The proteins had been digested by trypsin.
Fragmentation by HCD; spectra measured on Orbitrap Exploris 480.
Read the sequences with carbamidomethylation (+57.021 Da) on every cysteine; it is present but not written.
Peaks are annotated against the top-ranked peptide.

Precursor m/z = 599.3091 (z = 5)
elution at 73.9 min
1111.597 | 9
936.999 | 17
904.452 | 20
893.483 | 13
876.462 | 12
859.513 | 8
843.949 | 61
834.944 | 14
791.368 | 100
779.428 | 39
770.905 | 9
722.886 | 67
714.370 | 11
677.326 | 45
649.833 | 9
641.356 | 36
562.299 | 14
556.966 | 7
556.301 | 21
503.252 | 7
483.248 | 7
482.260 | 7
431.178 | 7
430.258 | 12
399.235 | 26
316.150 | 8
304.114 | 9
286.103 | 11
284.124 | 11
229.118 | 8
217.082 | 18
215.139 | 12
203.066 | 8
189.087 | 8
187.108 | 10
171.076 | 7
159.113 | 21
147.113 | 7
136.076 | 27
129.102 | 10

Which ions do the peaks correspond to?
129.102 -> y1-H2O, 136.076 -> Y immonium, 147.113 -> y1, 159.113 -> SV-CO internal, 187.108 -> SV internal, 189.087 -> TD-CO internal, 203.066 -> DS internal, 215.139 -> LT internal, 217.082 -> TD internal, 229.118 -> VE internal, 286.103 -> TDS-H2O internal, 304.114 -> TDS internal, 316.150 -> SVE internal, 399.235 -> b3, 430.258 -> y7^2+, 431.178 -> DSVE internal, 482.260 -> y12^3+, 503.252 -> b8^2+, 556.301 -> y9^2+, 562.299 -> b4, 641.356 -> y11^2+, 677.326 -> b5, 714.370 -> y12-NH3^2+, 722.886 -> y12^2+, 779.428 -> y13^2+, 791.368 -> b6, 834.944 -> y14-H2O^2+, 843.949 -> y14^2+, 859.513 -> y7, 876.462 -> a7, 893.483 -> y15^2+, 904.452 -> b7, 936.999 -> y16^2+, 1111.597 -> y9

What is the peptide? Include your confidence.
RLEYDNLTDSVEIYGIHDSRLNNKK (confidence 99%)

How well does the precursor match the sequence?
The calculated m/z equals 599.3083; accordingly, the error equals +1.4 ppm.